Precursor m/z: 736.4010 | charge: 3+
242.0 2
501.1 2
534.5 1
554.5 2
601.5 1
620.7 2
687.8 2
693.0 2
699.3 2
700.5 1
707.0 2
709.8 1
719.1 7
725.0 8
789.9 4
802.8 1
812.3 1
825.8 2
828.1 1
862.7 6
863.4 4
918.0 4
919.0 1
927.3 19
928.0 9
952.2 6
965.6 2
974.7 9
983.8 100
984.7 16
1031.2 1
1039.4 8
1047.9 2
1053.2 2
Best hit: LQLETEIEALKEE(me)LLFM(ox)K
Probability correct: 45%
Runners-up: LQLETEIEALKE(me)ELLFM(ox)K, probability 15%; LQLETEIE(me)ALKEELLFM(ox)K, probability 10%; LQLETE(me)IEALKEELLFM(ox)K, probability 10%; something unlisted, probability 20%
Protein's organism: Homo sapiens
Marked peaks (top candidate):
242.0 2 b2
501.1 2 ?
534.5 1 ?
554.5 2 y4
601.5 1 ?
620.7 2 ?
687.8 2 ?
693.0 2 ?
699.3 2 b12++
700.5 1 ?
707.0 2 ?
709.8 1 ?
719.1 7 ?
725.0 8 ?
789.9 4 ?
802.8 1 ?
812.3 1 ?
825.8 2 ?
828.1 1 ?
862.7 6 y14++
863.4 4 ?
918.0 4 y15-H2O++
919.0 1 ?
927.3 19 y15++
928.0 9 ?
952.2 6 ?
965.6 2 ?
974.7 9 y16-H2O++
983.8 100 y16++
984.7 16 ?
1031.2 1 ?
1039.4 8 y17-NH3++
1047.9 2 y17++
1053.2 2 ?

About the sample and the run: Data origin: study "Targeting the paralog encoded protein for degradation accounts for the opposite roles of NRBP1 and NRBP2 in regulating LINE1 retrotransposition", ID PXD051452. This one is from Homo sapiens. Experimental condition: strain: MCF-7; material: cells; extract: immunoprecipitate, in-gel trypsin digest. The proteins had been digested by trypsin. Fragments were measured at unit resolution, so match them within 0.5 m/z.